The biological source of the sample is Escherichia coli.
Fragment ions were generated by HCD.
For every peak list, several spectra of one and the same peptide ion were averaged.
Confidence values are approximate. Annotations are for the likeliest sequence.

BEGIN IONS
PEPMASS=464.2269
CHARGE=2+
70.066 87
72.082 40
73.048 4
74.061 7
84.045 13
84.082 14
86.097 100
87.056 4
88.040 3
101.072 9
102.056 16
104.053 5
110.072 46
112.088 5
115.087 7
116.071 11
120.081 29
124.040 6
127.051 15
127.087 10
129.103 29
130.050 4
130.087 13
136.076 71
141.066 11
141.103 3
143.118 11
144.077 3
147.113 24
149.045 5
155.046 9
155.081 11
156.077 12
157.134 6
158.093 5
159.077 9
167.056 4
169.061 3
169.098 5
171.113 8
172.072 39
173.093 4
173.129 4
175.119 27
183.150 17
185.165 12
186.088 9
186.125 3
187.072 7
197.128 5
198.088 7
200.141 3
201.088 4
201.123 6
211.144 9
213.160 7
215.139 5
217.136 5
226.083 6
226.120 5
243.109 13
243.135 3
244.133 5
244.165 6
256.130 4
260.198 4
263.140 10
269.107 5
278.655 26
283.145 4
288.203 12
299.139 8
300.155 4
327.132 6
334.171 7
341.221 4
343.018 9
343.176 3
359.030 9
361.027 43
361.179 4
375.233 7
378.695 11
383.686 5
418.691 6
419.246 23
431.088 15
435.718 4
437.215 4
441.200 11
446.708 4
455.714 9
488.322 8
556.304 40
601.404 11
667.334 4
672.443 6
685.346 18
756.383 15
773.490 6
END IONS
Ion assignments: 175.119 = y1 +R, 288.203 = y2 +L, 419.246 = y3 +M, 556.304 = y4 +H, 278.655 = y4²⁺, 685.346 = y5 +E, 343.176 = y5²⁺, 756.383 = y6 +A, 378.695 = y6²⁺, 435.718 = y7²⁺ +N, 172.072 = b2 +GN, 243.109 = b3 +A, 158.093 = y1-NH3, 667.334 = y5-H2O, 334.171 = y5-H2O²⁺, 155.046 = b2-NH3, 226.083 = b3-NH3, 144.077 = a2, 455.714 = prec-NH3²⁺, 84.045 = imm. E-H2O, 86.097 = imm. L/I, 87.056 = imm. N, 102.056 = imm. E, 104.053 = imm. M, 110.072 = imm. H, 112.088 = imm. R-NH3
Hits: {"GNAEHMLR": 0.99}
Modifications: none; Theoretical neutral mass: 926.4392 Da; Share of listed intensity explained: 37%; Bond coverage: 7 of 7; From protein: Large ribosomal subunit protein uL2 (rplB, P60422); Protein's organism: Escherichia coli; Order taken from the database: none